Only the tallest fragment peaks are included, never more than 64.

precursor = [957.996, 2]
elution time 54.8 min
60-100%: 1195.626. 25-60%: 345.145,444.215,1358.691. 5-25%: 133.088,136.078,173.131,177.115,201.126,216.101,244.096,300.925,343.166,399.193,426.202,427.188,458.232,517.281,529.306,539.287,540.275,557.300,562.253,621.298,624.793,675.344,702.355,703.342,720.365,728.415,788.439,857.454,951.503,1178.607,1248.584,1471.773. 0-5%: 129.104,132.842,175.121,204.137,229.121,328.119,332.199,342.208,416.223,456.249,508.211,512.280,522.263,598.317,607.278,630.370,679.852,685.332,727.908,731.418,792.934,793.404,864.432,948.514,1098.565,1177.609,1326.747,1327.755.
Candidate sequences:
#1 TNEVLYPFYGTINAQGK [confident, 99%]
Mods: none | Backbone bonds with an ion: 13 of 16 | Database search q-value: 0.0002 | Neutral mass: 1913.977 Da
Annotation: 204.137 [y2], 332.199 [y3], 517.281 [y5], 630.370 [y6], 731.418 [y7], 788.439 [y8], 951.503 [y9], 1098.565 [y10], 1195.626 [y11], 598.317 [y11++], 1358.691 [y12], 679.852 [y12++], 1471.773 [y13], 216.101 [b2], 345.145 [b3], 444.215 [b4], 557.300 [b5], 720.365 [b6], 129.104 [y1-H2O], 1177.609 [y11-H2O], 1178.607 [y11-NH3], 328.119 [b3-NH3], 426.202 [b4-H2O], 427.188 [b4-NH3], 539.287 [b5-H2O], 540.275 [b5-NH3], 702.355 [b6-H2O], 703.342 [b6-NH3], 529.306 [a5], 201.126 [int EV-CO], 229.121 [int EV], 244.096 [int NE], 342.208 [int EVL], 343.166 [int NEV], 456.249 [int NEVL], 136.078 [immonium Y]

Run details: Sample details: material: bacterial cells; medium: meat simulation medium; time: exponential growth phase. The digestion used trypsin. Fragmentation was carried out by HCD, with Q Exactive HF-X as the instrument.